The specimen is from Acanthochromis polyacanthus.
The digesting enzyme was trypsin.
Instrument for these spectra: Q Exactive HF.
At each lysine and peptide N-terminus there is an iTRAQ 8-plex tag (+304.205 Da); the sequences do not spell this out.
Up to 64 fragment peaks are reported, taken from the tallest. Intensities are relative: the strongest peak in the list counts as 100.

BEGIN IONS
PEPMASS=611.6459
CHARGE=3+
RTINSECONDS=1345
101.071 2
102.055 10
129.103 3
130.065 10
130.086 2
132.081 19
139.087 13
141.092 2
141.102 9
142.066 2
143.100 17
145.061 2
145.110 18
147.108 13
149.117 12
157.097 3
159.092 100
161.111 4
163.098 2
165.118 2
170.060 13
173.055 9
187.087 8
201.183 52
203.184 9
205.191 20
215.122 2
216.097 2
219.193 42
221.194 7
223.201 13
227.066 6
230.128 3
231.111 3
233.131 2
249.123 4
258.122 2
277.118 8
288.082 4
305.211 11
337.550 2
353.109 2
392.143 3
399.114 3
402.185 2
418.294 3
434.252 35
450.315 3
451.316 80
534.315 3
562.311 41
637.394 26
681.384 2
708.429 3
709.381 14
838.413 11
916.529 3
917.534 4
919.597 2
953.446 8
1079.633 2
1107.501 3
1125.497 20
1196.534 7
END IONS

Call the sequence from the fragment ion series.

With a charge of 3+, the precursor at m/z 611.6459 amounts to 1831.916 Da as a neutral molecule.

The y ions, taken from the C-terminus, build up from water plus a proton (19.018):
y1 451.316: +432.298 = K(+304.21)
y2 637.394: +186.078 = W
y3 708.429: +71.035 = A
From the final y ion to the full peptide (MH+): 1124.49 = a stretch that the mass alone does not identify

The b series goes from the N-terminus, and its starting value is a proton (1.007):
b1 434.252: +433.245 = E with the terminal +304.21
b2 562.311: +128.059 = Q
b3 709.381: +147.070 = F
b4 838.413: +129.032 = E
b5 953.446: +115.033 = D
b7 1125.497: +172.051 = tentatively D + G, order unknown
b8 1196.534: +71.037 = A
From the end of the b ladder to the whole peptide (MH+, less water): 618.38 = tentatively K(+304.21) + W, order unknown

That gives EQFED[172.051]AWK; these steps do not settle the rest.

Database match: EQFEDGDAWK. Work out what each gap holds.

GD accounts for the 172.051 gap (calc. 172.048).
The whole peptide comes to 1831.920 Da, against 1831.916 measured.

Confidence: 99%
Annotation: {"451.316": "y1+", "637.394": "y2+", "708.429": "y3+", "434.252": "b1+", "562.311": "b2+", "709.381": "b3+", "838.413": "b4+", "953.446": "b5+", "1125.497": "b7+", "1196.534": "b8+", "1107.501": "b7-H2O+", "534.315": "a2+", "681.384": "a3+", "145.061": "int DG-CO", "173.055": "int DG", "230.128": "int AW-CO", "249.123": "int FE-CO", "258.122": "int AW", "277.118": "int FE", "288.082": "int DGD", "392.143": "int FED", "101.071": "imm. Q", "102.055": "imm. E", "159.092": "imm. W", "305.211": "whole tag"}